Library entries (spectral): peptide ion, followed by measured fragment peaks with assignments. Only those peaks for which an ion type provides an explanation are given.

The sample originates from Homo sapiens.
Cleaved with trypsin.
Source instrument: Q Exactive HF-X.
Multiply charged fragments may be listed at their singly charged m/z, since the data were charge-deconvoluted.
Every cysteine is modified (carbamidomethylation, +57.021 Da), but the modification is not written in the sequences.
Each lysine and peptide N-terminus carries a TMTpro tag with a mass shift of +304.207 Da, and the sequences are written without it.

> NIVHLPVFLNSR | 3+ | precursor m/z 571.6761
110.072 100 imm H
112.087 1 imm R-NH3
120.081 3 imm F
158.093 2 y1-NH3
169.134 13 int(PV-CO)
175.119 6 y1
197.129 10 int(PV)
223.156 5 int(HL-CO)
233.165 2 int(FL-CO)
237.135 1 int(VH)
245.125 2 y2-NH3
247.145 1 int(VF)
251.151 3 int(HL)
261.160 2 int(FL)
262.151 2 y2
305.214 1 intact tag
344.197 11 int(PVF)
359.168 4 y3-NH3
375.203 1 int(FLN)
376.194 2 y3
419.258 22 b1
457.282 3 int(LPVF)
472.252 2 y4-NH3
489.279 4 y4
504.348 9 a2
532.343 51 b2
603.417 7 a3
619.321 3 y5-NH3
631.412 78 b3
636.348 16 y5
735.416 8 y6
740.475 7 a4
768.471 20 b4
814.459 2 y7-H2O
815.443 5 y7-NH3
832.469 79 y7
881.558 1 b5
945.553 9 y8
1082.613 6 y9
1181.681 1 y10
P(correct): 0.99